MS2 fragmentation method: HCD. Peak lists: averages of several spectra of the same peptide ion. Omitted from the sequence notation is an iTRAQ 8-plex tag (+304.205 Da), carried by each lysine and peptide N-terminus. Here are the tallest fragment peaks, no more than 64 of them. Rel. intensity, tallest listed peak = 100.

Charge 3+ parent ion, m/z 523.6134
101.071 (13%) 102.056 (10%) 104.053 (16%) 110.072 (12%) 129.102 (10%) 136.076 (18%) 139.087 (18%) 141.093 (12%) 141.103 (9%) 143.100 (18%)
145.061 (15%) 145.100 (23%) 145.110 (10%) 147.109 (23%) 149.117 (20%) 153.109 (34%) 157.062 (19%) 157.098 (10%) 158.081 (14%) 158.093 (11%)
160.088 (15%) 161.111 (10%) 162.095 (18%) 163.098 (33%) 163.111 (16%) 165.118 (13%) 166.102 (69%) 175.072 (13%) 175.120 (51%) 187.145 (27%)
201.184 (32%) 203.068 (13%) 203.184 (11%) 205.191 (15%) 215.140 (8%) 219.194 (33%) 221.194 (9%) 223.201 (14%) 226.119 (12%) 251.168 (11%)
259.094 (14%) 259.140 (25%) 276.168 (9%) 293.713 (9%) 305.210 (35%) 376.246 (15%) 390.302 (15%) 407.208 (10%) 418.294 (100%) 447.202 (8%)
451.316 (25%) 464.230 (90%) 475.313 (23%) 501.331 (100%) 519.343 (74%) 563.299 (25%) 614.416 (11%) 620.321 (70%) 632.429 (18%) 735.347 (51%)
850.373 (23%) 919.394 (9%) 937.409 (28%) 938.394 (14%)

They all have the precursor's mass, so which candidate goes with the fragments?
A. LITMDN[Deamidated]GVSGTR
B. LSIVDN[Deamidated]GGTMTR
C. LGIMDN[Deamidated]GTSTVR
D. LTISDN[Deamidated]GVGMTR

D.

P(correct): 99%
Peak annotations: y1 (175.120), y2 (276.168), y3 (407.208), y4 (464.230), y5 (563.299), y6 (620.321), y7 (735.347), y8 (850.373), y9 (937.409), b1 (418.294), b2 (519.343), b3 (632.429), y1-NH3 (158.093), y2-NH3 (259.140), y4-NH3 (447.202), y9-H2O (919.394), b2-H2O (501.331), b3-H2O (614.416), a1 (390.302), internal GV-CO (129.102), internal GV (157.098), internal SD-CO (175.072), internal TI-CO (187.145), internal SD (203.068), internal TI (215.140), imm M (104.053), tag ion (305.210)